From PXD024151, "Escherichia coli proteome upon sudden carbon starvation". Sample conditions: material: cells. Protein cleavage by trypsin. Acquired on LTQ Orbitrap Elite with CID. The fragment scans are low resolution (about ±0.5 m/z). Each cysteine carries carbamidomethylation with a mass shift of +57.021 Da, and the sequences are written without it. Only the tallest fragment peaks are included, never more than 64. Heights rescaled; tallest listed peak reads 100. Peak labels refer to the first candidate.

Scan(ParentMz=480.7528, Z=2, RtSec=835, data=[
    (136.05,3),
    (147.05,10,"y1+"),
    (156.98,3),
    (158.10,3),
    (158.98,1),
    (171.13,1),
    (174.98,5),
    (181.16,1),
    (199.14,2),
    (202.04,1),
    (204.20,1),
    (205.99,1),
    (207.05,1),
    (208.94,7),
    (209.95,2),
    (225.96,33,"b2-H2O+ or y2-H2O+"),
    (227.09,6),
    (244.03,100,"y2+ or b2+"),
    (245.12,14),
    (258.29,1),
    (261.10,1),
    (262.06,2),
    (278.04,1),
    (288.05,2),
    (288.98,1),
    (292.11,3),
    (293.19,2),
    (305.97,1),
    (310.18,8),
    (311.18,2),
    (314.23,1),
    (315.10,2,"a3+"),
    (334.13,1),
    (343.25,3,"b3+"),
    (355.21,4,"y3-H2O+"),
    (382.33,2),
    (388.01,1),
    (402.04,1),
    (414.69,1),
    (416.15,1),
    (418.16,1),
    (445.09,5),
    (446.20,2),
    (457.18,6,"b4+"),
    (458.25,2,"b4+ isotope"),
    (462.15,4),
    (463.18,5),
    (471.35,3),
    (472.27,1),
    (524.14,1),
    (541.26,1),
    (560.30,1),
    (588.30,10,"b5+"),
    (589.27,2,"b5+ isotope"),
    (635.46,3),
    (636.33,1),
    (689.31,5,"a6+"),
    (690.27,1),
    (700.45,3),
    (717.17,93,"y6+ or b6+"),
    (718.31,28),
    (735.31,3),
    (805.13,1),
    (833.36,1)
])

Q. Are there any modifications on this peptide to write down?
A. No, nothing to report.

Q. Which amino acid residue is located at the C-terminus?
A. Lysine [K].

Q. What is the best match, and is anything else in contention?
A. RSVNMEPK (99%)

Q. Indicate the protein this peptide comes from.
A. Succinate dehydrogenase flavoprotein subunit (sdhA, P0AC43), residues 569 to 576.

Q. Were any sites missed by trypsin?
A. Count: 1. Location: after R1.